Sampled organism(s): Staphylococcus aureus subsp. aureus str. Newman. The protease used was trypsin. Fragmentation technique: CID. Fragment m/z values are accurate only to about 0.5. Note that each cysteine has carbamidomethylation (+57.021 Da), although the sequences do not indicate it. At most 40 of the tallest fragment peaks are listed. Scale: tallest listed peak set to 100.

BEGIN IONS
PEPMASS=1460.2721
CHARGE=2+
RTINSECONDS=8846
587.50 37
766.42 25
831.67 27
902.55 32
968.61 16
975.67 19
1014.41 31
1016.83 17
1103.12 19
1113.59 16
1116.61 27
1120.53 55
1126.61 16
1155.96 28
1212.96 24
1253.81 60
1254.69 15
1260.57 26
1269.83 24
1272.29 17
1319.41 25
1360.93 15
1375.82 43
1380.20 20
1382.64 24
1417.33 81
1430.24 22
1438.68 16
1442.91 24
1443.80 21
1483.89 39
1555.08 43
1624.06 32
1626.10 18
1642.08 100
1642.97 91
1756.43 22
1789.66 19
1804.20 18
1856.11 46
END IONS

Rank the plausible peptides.
GILVINAPDGNTISATEHTLAMLLSMAR(+10)
Match confidence: high, 99%

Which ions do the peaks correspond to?
y15 (1642.08); y15 13C (1642.97); y11 (1253.81); y21^2+ (1120.53); y17 (1856.11); y14 (1555.08); y13 (1483.89); y5 (587.50); y8 (902.55); y19^2+ (1014.41); y22^2+ (1155.96); y7 (831.67); y10 (1116.61); y23^2+ (1212.96); y12 (1382.64); b18 (1804.20); y11 13C (1254.69)

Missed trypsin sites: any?
It has none.

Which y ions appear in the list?
y5, y7, y8, y10, y11, y12, y13, y14, y15, y17, y19, y21, y22 and y23.

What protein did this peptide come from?
D-3-phosphoglycerate dehydrogenase (serA, A0A0H3KDB7), residues 90 to 117.

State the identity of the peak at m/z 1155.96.
That peak, m/z 1155.96, is y22^2+: the last 22 residues (APDGNTISATEHTLAMLLSMAR), charge 2+.